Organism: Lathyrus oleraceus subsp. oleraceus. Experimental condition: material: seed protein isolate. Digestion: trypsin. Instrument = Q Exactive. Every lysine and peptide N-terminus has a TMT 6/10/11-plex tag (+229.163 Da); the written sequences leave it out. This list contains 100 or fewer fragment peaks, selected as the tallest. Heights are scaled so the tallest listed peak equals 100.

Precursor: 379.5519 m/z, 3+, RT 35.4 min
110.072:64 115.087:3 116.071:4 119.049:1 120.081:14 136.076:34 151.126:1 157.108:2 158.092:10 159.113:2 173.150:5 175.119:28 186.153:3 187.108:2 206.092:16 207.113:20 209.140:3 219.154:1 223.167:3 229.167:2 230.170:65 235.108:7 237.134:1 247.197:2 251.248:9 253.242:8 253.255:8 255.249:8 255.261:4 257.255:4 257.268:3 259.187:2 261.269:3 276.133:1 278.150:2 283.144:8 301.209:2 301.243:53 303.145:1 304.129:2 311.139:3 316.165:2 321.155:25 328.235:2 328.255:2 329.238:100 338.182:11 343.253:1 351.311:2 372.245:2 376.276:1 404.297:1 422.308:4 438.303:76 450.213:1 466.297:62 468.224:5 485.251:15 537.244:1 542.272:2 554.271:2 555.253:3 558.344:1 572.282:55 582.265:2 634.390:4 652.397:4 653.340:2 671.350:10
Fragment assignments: 175.119 [y1], 338.182 [y2], 485.251 [y3], 572.282 [y4], 671.350 [y5], 329.238 [b1], 466.297 [b2], 652.397 [b4], 157.108 [y1-H2O], 158.092 [y1-NH3], 321.155 [y2-NH3], 468.224 [y3-NH3], 554.271 [y4-H2O], 555.253 [y4-NH3], 653.340 [y5-H2O], 634.390 [b4-H2O], 301.243 [a1], 438.303 [a2], 159.113 [int(VS-CO)], 187.108 [int(VS)], 207.113 [int(SF-CO)], 209.140 [int(HV-CO)], 235.108 [int(SF)], 237.134 [int(HV)], 283.144 [int(FY-CO)], 311.139 [int(FY)], 110.072 [imm(H)], 120.081 [imm(F)], 136.076 [imm(Y)], 230.170 [tag ion]
Rank 1: VHVSFYR (prob. 99%)
Theoretical neutral mass: 1135.6341 Da; Precursor error: -0.2 ppm; Matched intensity: 85%; Bond coverage: 6 of 6; Stretches of unproven order: none